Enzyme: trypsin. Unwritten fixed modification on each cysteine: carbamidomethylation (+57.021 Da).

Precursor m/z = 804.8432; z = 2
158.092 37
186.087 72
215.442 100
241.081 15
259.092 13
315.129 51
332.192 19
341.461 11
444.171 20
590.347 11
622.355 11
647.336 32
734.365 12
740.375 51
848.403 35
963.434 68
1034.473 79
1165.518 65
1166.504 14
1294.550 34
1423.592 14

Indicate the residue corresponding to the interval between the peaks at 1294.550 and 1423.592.
The match is glutamate (E): gap 129.042, residue mass 129.043.

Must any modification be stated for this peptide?
No.

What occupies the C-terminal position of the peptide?
K, lysine.

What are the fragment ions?
332.192 (y3 +NAK), 647.336 (y6 +SDL), 734.365 (y7 +S), 848.403 (y8 +N), 963.434 (y9 +D), 1034.473 (y10 +A), 1165.518 (y11 +M), 1294.550 (y12 +E), 1423.592 (y13 +E), 186.087 (b2 +NA), 315.129 (b3 +E), 444.171 (b4 +E), 158.092 (a2), 241.081 (int. EE-H2O), 259.092 (int. EE)

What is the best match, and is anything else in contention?
NAEEMADNSSDLNAK
Estimated confidence: confident, 99%